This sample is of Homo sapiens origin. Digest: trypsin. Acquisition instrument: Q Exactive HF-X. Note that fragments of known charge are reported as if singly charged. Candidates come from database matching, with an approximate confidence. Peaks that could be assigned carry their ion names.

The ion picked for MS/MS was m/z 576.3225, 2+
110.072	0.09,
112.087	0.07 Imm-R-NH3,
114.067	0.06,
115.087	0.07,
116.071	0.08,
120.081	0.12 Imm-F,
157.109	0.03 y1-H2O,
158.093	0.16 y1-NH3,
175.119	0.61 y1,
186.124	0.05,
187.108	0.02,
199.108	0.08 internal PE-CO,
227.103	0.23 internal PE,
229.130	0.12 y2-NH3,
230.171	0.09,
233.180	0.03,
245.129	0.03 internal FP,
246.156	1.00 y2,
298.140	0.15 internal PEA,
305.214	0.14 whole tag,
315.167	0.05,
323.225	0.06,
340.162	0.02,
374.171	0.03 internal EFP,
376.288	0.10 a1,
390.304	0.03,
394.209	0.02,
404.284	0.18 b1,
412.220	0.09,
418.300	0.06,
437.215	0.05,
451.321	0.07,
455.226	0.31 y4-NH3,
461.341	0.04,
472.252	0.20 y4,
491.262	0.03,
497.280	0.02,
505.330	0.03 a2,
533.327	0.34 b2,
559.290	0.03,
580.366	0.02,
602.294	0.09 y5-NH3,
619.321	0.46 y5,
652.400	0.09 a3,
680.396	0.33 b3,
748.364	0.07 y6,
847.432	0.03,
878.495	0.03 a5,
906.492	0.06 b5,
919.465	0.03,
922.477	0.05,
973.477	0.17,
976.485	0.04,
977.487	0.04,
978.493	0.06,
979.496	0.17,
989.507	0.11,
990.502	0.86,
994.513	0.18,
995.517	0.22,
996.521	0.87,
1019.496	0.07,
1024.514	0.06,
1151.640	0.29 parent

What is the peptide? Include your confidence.
[TMTpro]-VEFPEAR
Probability correct: 0.95

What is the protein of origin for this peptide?
BTB/POZ domain-containing adapter for CUL3-mediated RhoA degradation protein 1 (KCTD13, Q8WZ19), residues 252 to 258 (other genes whose proteins hold it: 2).

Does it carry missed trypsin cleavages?
No missed sites.

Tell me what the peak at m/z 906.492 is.
The ion at m/z 906.492 is b5, corresponding to the first 5 residues (VEFPE), charge 1+.